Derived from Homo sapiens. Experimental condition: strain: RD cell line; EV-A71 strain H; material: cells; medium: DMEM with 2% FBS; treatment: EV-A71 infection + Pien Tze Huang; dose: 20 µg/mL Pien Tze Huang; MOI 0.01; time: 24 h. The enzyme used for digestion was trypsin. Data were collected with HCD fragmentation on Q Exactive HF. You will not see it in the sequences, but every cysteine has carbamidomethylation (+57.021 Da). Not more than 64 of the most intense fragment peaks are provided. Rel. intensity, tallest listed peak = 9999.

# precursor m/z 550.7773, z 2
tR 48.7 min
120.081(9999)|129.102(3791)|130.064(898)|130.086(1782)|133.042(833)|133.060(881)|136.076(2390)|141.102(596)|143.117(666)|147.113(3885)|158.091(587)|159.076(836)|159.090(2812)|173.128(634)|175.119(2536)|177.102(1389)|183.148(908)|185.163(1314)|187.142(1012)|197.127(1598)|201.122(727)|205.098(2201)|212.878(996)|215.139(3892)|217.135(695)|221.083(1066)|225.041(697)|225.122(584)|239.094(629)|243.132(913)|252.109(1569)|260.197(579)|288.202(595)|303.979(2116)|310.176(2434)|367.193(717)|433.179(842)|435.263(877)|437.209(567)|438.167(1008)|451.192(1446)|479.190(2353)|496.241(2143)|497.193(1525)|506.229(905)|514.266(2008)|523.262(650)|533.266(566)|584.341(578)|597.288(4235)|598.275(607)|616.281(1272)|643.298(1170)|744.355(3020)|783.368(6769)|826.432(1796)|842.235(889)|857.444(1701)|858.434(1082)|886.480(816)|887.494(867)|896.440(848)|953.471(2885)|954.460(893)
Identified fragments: {"immonium F": 120.081, "y1-H2O": 129.102, "y1-NH3": 130.086, "immonium Y": 136.076, "y1": 147.113, "internal-TG": 159.076, "immonium W": 159.090, "a2": 177.102, "b2": 205.098, "y2": 310.176, "y4": 496.241, "y5": 597.288, "y6": 783.368, "y8": 953.471}
Match: FGIWTGEYK
Certainty: 0.99
Not ruled out: none
Modifications: none | Molecular formula: C54H73N11O14 | Monoisotopic mass: 1099.5338 Da | Share of listed intensity explained: 46% | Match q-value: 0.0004 | Organism: Homo sapiens | Neutral mass: 1099.540 Da | Stretches of unproven order: G6-E7